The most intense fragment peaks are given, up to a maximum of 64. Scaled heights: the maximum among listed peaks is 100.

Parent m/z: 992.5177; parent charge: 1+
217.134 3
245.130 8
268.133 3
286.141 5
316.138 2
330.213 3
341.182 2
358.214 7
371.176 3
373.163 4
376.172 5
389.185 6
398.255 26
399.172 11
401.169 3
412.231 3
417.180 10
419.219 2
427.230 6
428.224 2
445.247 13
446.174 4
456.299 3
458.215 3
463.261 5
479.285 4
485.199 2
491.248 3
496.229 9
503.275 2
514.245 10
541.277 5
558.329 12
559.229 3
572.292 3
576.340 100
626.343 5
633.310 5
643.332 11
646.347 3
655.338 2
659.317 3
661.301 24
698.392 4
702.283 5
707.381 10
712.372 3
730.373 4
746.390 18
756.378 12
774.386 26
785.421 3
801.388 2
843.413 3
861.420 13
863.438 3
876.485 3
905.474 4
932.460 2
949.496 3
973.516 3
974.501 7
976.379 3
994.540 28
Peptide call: SPTMPFLSL [0.99]
Modifications: none; Formula: C46H73N9O13S; Calculated mass: 991.5049 Da; Precursor error: +5.6 ppm; Intensity explained: 62%; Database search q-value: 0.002; Protein: TIR domain-containing adapter molecule 1 (TICAM1, Q8IUC6); Residues: 212-220; Organism: Homo sapiens; Neutral mass: 991.510 Da; Order not fixed by the main ion series: P2-T3
Assigned peaks:
217.134 3 internal PF-CO
245.130 8 internal PF
268.133 3 none
286.141 5 b3
316.138 2 none
330.213 3 none
341.182 2 none
358.214 7 internal PFL
371.176 3 none
373.163 4 none
376.172 5 internal MPF
389.185 6 a4
398.255 26 none
399.172 11 b4-H2O
401.169 3 none
412.231 3 none
417.180 10 b4
419.219 2 none
427.230 6 none
428.224 2 none
445.247 13 internal PFLS
446.174 4 none
456.299 3 none
458.215 3 none
463.261 5 none
479.285 4 y4
485.199 2 none
491.248 3 none
496.229 9 b5-H2O
503.275 2 none
514.245 10 none
541.277 5 none
558.329 12 y5-H2O
559.229 3 none
572.292 3 none
576.340 100 y5
626.343 5 none
633.310 5 a6
643.332 11 none
646.347 3 none
655.338 2 none
659.317 3 none
661.301 24 b6
698.392 4 none
702.283 5 none
707.381 10 y6
712.372 3 none
730.373 4 none
746.390 18 a7
756.378 12 b7-H2O
774.386 26 b7
785.421 3 none
801.388 2 none
843.413 3 b8-H2O
861.420 13 b8
863.438 3 none
876.485 3 none
905.474 4 y8
932.460 2 none
949.496 3 none
973.516 3 none
974.501 7 p-H2O
976.379 3 none
994.540 28 none

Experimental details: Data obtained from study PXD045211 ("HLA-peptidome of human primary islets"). Source species: Homo sapiens. Experimental condition: material: pancreatic islets; clinical group: non-diabetic donor; treatment: none (untreated); extract: HLA class I-bound peptides (W6/32 immunoprecipitation). Protease treatment was omitted before the peptides were measured. Measured on timsTOF SCP.